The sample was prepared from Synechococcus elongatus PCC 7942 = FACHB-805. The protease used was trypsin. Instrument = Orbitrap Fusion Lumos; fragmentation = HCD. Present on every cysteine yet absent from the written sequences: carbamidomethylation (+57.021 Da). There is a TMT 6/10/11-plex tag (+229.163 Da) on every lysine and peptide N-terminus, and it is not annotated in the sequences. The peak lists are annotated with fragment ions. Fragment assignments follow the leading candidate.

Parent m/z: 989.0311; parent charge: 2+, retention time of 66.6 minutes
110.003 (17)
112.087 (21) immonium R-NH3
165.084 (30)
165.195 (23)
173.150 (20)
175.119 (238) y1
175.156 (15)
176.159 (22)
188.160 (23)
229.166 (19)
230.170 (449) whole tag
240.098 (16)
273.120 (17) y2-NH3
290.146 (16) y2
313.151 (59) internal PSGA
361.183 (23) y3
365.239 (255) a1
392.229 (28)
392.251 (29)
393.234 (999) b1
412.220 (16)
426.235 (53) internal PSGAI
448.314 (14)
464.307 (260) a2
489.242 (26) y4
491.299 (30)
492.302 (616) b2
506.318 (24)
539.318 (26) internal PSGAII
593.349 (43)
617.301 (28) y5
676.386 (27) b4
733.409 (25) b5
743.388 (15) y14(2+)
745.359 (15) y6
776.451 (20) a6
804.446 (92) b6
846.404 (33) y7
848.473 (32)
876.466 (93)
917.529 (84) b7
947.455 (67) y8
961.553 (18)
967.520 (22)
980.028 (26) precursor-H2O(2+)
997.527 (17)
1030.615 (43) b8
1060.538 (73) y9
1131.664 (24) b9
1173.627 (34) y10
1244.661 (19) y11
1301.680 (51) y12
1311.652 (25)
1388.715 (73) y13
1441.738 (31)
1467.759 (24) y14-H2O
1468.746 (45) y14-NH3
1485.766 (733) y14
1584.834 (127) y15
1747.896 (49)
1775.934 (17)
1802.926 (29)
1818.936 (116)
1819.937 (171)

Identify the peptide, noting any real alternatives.
  YVPSGAIITTQQQADR: 99%

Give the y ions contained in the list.
y1, y2, y3, y4, y5, y6, y7, y8, y9, y10, y11, y12, y13, y14 and y15.

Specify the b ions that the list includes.
b1, b2, b4, b5, b6, b7, b8 and b9.

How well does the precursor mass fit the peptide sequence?
Expected m/z 989.0338; deviation -2.7 ppm.

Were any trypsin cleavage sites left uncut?
No, none.